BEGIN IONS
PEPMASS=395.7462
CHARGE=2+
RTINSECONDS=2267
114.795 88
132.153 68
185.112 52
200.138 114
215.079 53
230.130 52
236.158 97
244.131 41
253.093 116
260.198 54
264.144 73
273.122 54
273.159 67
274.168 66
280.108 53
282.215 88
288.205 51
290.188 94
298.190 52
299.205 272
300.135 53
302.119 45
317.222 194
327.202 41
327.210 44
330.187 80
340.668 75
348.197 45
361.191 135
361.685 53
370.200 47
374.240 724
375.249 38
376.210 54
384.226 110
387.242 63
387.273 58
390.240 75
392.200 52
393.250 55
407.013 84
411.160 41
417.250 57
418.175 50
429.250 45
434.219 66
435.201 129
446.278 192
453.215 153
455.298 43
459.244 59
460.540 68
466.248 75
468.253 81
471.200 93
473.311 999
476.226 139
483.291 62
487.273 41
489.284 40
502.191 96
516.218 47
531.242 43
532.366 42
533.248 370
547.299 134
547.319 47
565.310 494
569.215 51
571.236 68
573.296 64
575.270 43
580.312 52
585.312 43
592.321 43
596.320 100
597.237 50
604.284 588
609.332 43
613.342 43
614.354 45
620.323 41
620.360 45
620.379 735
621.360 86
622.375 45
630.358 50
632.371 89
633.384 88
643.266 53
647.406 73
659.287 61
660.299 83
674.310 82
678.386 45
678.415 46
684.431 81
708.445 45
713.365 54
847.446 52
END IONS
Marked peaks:
260.198,y2 +IK
317.222,y3 +G
374.240,y4 +G
473.311,y5 +V
620.379,y6 +F
417.250,b3 +(+57.02)-IFV
290.188,a2
327.202,internal-VGGI
361.191,internal-FVGG
Possible sequences:
  (+57.02)-IFVGGIK 30%
  (+57.02)-LFVGGIK 30%
  (+57.02)-LFVGGLK 30%
These differ only by I and L, which have the same mass.

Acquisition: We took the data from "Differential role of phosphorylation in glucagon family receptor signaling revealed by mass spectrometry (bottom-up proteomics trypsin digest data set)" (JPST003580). Derived from Homo sapiens. Sample details: strain: FreeStyle 293-F; material: cells; treatment: glucagon (1-29); dose: 1 µM; time: 10 min. The enzyme used for digestion was trypsin.